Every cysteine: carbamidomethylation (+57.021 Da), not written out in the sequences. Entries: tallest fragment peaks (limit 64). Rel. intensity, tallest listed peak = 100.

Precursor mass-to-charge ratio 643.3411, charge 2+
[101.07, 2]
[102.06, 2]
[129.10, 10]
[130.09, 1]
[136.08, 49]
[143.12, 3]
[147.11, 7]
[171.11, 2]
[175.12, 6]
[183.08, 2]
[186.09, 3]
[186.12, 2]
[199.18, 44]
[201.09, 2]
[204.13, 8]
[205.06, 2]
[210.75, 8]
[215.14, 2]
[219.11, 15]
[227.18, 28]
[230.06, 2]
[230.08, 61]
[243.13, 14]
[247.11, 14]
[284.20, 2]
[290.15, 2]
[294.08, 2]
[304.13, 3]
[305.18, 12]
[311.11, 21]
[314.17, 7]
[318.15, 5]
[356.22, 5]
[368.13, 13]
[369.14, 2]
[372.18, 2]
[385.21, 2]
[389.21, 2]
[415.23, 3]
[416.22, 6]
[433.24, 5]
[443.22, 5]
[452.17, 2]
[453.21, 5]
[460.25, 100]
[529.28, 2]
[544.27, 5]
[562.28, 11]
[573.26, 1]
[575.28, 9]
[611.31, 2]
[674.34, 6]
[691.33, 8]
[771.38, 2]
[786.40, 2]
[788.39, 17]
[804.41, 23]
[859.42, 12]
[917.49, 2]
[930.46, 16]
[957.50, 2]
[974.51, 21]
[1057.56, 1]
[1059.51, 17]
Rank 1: ILEAANVDPSTR
Certainty: 0.99
Modifications: none
Chemical formula: C54H92N16O20
Mass error: +0.2 ppm
Bond coverage: 8 of 11
Order not fixed by the main ion series: P9-T11
Annotated peaks: 102.06 immonium E, 175.12 y1, 183.08 internal EA-H2O, 186.09 internal AN, 199.18 a2, 201.09 internal EA, 215.14 internal LE-CO, 227.18 b2, 243.13 internal LE, 314.17 internal LEA, 356.22 b3, 385.21 internal LEAA, 443.22 y4-NH3, 460.25 y4, 575.28 y5, 674.34 y6, 788.39 y7, 859.42 y8, 930.46 y9, 1059.51 y10

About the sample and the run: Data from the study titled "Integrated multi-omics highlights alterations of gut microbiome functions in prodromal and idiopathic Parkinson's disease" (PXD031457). Sample conditions: organism: human gut metagenome; material: feces. The protease used was trypsin. Instrument | Q Exactive HF.